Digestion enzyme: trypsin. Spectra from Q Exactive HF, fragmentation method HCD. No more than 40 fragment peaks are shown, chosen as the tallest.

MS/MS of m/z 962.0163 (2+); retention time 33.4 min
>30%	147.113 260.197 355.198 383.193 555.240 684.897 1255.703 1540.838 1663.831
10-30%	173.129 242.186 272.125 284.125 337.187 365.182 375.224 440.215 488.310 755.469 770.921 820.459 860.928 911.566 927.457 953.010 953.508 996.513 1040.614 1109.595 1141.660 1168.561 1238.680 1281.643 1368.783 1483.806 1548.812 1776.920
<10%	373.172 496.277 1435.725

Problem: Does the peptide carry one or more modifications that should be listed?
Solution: Yes, report cyclisation to pyroglutamate on the N-terminus.

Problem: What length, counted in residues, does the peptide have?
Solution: Number of residues: 18.

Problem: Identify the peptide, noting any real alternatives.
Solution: [Gln->pyro-Glu]-QATVGDINTERPGLLDLK
How sure: 0.99

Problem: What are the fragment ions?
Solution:
260.197,y2
1663.831,b16
1255.703,y11
147.113,y1
383.193,b4
1540.838,y14
355.198,a4
684.897,y12++
555.240,b6
755.469,y7
1168.561,b11
1141.660,y10
375.224,y3
365.182,b4-H2O
272.125,VGD internal
911.566,y8
1368.783,y12
953.508,prec-NH3++
284.125,b3
770.921,y14++
1040.614,y9
440.215,b5
1238.680,y11-NH3
1776.920,b17
242.186,y2-H2O
1548.812,b15
820.459,y15++
488.310,y4
1483.806,y13
953.010,prec-H2O++
496.277,PGLLD internal
1435.725,b14
373.172,TVGD internal

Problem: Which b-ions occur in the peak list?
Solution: b3, b4, b5, b6, b11, b14, b15, b16 and b17.

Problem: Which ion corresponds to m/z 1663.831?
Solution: The peak at m/z 1663.831 is assigned to b16, which represents the first 16 residues (QATVGDINTERPGLLD), charge 1+.

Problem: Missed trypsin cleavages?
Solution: None were missed.